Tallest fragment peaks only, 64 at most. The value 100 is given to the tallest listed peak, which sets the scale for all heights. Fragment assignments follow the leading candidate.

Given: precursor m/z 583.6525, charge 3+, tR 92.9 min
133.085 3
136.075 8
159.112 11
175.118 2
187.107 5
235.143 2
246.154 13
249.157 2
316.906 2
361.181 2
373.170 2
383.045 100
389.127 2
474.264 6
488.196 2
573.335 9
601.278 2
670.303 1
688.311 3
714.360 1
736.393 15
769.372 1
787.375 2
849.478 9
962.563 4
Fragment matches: 175.118 = y1, 246.154 = y2, 361.181 = y3, 474.264 = y4, 573.335 = y5, 736.393 = y6, 849.478 = y7, 962.563 = y8, 187.107 = b2, 688.311 = b7, 787.375 = b8, 670.303 = b7-H2O, 769.372 = b8-H2O, 159.112 = a2, 373.170 = ASDV internal, 389.127 = DASD internal, 136.075 = imm Y
Suggested sequence: SVIDASDVILYVLDAR - secure
Mods: none
Chemical formula: C78H129N19O26
Theoretical neutral mass: 1747.9356 Da
Precursor mass error: +0.0 ppm
Matched intensity: 46%
Protein: Nuclear GTP-binding protein NUG1 (NUG1, P40010)
Protein positions: 171-186
Species: Saccharomyces cerevisiae
Stretches of unproven order: S1-V2, I3-D7

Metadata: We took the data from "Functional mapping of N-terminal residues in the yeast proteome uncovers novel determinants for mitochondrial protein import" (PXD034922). Organism: Saccharomyces cerevisiae. Conditions of this sample: strain: BY4741; material: cells; genotype: NAT3-protein A tagged; treatment: bait Nat3p (NatB); extract: IgG affinity purification of translating ribosomes (sel-TRAP). The enzyme used for digestion was trypsin. The instrument was Q Exactive, and the fragmentation method was HCD.